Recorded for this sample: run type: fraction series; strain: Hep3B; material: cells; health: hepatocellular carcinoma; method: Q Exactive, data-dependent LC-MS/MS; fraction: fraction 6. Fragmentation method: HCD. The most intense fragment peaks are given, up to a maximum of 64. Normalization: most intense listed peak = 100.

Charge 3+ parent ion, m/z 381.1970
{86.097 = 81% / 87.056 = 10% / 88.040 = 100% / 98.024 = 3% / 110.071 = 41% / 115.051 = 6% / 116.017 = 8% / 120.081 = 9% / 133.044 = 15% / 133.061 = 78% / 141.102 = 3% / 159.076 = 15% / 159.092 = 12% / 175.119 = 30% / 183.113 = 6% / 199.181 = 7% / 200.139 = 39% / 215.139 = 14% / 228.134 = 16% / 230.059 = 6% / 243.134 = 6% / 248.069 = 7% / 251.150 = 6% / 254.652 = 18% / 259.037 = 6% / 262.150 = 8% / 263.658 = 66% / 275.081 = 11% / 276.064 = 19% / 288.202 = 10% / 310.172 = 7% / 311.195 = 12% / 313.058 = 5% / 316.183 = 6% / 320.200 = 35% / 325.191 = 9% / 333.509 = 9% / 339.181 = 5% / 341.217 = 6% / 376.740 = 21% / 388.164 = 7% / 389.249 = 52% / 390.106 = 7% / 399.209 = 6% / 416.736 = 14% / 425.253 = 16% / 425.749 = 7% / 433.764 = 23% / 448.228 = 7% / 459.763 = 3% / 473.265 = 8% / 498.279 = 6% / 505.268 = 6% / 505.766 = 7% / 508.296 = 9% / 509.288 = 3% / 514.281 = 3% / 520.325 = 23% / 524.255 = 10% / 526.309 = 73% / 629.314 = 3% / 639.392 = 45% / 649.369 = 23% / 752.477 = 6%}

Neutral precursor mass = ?
1140.569 Da, i.e. (m/z − 1.00728) × 3.

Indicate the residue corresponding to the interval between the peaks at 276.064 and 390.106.
The interval measures 114.042 and matches asparagine (N), residue mass 114.043.

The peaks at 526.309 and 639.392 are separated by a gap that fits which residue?
The match is leucine or isoleucine (L/I): gap 113.083, residue mass 113.084.

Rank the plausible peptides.
1. DC(cam)NLLHTLR | very strong, 99%

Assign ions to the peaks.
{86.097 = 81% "imm L/I" / 87.056 = 10% "imm N" / 88.040 = 100% "a1" / 98.024 = 3% "n/a" / 110.071 = 41% "imm H" / 115.051 = 6% "n/a" / 116.017 = 8% "n/a" / 120.081 = 9% "n/a" / 133.044 = 15% "imm C(cam)" / 133.061 = 78% "n/a" / 141.102 = 3% "n/a" / 159.076 = 15% "n/a" / 159.092 = 12% "n/a" / 175.119 = 30% "y1" / 183.113 = 6% "n/a" / 199.181 = 7% "n/a" / 200.139 = 39% "int(NL-28)" / 215.139 = 14% "int(TL)" / 228.134 = 16% "int(NL)" / 230.059 = 6% "n/a" / 243.134 = 6% "n/a" / 248.069 = 7% "a2" / 251.150 = 6% "int(LH)" / 254.652 = 18% "y4-18(2+)" / 259.037 = 6% "n/a" / 262.150 = 8% "n/a" / 263.658 = 66% "y4(2+)" / 275.081 = 11% "int(C(cam)N)" / 276.064 = 19% "b2" / 288.202 = 10% "y2" / 310.172 = 7% "n/a" / 311.195 = 12% "y5-18(2+)" / 313.058 = 5% "n/a" / 316.183 = 6% "n/a" / 320.200 = 35% "y5(2+)" / 325.191 = 9% "n/a" / 333.509 = 9% "n/a" / 339.181 = 5% "n/a" / 341.217 = 6% "int(NLL)" / 376.740 = 21% "y6(2+)" / 388.164 = 7% "int(C(cam)NL)" / 389.249 = 52% "y3" / 390.106 = 7% "b3" / 399.209 = 6% "n/a" / 416.736 = 14% "n/a" / 425.253 = 16% "y7-17(2+)" / 425.749 = 7% "n/a" / 433.764 = 23% "y7(2+)" / 448.228 = 7% "n/a" / 459.763 = 3% "n/a" / 473.265 = 8% "n/a" / 498.279 = 6% "n/a" / 505.268 = 6% "y8-17(2+)" / 505.766 = 7% "y8-17(2+) 13C" / 508.296 = 9% "y4-18" / 509.288 = 3% "n/a" / 514.281 = 3% "n/a" / 520.325 = 23% "n/a" / 524.255 = 10% "n/a" / 526.309 = 73% "y4" / 629.314 = 3% "n/a" / 639.392 = 45% "y5" / 649.369 = 23% "n/a" / 752.477 = 6% "y6"}

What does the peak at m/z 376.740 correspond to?
The m/z 376.740 peak is y6(2+), meaning the last 6 residues (LLHTLR), charge 2+.

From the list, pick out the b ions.
b2 and b3.